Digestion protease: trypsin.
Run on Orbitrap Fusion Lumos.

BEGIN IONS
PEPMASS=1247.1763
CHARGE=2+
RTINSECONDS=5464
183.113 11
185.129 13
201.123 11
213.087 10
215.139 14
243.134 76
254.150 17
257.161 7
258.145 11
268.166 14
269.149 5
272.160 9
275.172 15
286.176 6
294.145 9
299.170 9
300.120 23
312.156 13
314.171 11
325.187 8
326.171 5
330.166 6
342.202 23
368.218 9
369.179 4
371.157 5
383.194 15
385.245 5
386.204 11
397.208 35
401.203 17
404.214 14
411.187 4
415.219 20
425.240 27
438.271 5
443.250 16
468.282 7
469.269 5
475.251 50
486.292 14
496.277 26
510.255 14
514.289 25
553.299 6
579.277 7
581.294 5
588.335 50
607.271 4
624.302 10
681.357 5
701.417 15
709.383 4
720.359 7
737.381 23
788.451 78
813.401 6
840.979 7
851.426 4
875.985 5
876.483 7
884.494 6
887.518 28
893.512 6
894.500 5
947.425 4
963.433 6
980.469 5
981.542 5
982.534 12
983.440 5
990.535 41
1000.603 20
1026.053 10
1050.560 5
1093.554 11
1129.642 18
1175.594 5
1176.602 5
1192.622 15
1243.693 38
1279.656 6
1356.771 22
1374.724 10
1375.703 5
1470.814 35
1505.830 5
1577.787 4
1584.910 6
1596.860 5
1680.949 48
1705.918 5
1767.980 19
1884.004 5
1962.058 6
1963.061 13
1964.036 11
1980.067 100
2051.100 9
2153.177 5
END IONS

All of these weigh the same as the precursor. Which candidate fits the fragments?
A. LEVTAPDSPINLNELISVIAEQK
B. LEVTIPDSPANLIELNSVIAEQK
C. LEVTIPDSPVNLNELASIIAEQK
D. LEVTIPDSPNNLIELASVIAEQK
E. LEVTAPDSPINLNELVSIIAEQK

Candidate E, LEVTAPDSPINLNELVSIIAEQK.

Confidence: 99%
Explained peaks: 1980.07 (y18), 788.45 (y7), 243.13 (b2), 475.25 (y4), 588.34 (y5), 1680.95 (y15), 990.54 (y18++), 1243.69 (y11), 1470.81 (y13), 887.52 (y8), 425.24 (b4-H2O), 496.28 (b5-H2O), 514.29 (b5), 342.20 (b3), 300.12 (internal PDS), 1356.77 (y12), 1000.60 (y9), 1767.98 (y16), 1129.64 (y10), 401.20 (internal EVTA), 254.15 (internal VTA-H2O), 443.25 (b4), 701.42 (y6), 275.17 (y2), 215.14 (a2), 510.26 (internal PDSPI), 486.29 (a5), 404.21 (y3), 1963.06 (y18-H2O isotope), 185.13 (internal IA), 312.16 (internal EVT-H2O), 314.17 (internal IAE), 386.20 (y3-H2O), 183.11 (internal VT-H2O), 258.15 (y2-NH3), 201.12 (internal VT), 213.09 (internal PD), 624.30 (internal PDSPIN), 1026.05 (y19++), 272.16 (internal VTA), 2051.10 (y19), 325.19 (internal PIN), 257.16 (y2-H2O), 840.98 (y15++), 876.48 (y16-NH3++ isotope), 813.40 (b8), 1962.06 (y18-H2O), 884.49 (y16++), 330.17 (internal EVT), 681.36 (internal PINLNE), 438.27 (internal PINL), 385.25 (internal SIIA), 875.99 (y16-NH3++), 371.16 (internal APDS)